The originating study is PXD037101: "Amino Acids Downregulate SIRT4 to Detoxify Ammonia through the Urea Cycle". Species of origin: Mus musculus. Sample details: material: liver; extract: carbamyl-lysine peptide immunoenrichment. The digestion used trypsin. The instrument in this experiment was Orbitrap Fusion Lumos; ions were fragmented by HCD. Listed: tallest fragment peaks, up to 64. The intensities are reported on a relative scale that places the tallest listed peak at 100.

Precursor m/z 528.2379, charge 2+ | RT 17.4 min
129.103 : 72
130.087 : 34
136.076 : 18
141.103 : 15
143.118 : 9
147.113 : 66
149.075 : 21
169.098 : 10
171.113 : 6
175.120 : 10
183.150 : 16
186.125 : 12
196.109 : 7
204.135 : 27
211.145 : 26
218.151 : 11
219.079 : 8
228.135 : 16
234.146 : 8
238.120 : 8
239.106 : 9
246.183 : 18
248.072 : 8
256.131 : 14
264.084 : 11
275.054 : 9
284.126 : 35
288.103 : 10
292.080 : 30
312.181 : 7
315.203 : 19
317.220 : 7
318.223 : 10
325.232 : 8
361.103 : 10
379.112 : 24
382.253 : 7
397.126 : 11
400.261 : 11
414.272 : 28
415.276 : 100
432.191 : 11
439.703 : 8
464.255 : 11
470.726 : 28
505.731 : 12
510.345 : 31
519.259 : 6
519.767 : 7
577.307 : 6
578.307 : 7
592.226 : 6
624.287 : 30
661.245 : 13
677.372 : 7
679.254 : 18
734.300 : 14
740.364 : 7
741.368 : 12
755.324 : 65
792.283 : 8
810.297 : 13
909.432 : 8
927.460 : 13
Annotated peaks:
y1-H2O 129.103
y1 147.113
y6 755.324
b2-NH3 284.126
y1-NH3 130.087
y5 624.287
y7++ 470.726
internal MC(cam)S 379.112
b5 679.254
y2 246.183
b6 810.297
b5-H2O 661.245
b3 432.191
y4 464.255
b4-NH3++ 288.103
internal MC(cam)S-H2O 361.103
b6-H2O 792.283
b4 592.226
ID: DK(cam)MC(cam)SMVK
Estimated probability: 0.70
Precursor neutral mass: 1054.461 Da